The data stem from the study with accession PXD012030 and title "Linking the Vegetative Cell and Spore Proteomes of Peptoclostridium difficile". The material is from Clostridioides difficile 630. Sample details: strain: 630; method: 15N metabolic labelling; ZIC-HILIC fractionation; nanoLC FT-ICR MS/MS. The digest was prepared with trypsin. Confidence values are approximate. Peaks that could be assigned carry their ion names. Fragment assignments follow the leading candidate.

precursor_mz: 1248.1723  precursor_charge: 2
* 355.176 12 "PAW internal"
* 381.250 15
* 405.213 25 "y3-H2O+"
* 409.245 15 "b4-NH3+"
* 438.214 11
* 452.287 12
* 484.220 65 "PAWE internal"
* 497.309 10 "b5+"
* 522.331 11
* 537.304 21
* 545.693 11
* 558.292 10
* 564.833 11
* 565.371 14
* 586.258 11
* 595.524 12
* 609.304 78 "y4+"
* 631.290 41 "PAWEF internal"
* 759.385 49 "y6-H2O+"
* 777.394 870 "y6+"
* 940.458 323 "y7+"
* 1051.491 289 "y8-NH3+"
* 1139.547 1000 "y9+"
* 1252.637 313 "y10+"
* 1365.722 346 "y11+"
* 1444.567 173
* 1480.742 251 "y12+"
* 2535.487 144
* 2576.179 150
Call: LLAQALGANYDLIAQYPAWEFK (90%)
Mods: none
Theoretical neutral mass: 2494.2896 Da
Explained intensity: 86%
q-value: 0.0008
Taxon: Clostridioides difficile
Order not shown by the fragments: L1-A5, L6-Y10, A14-Q15, P17-A18, W19-K22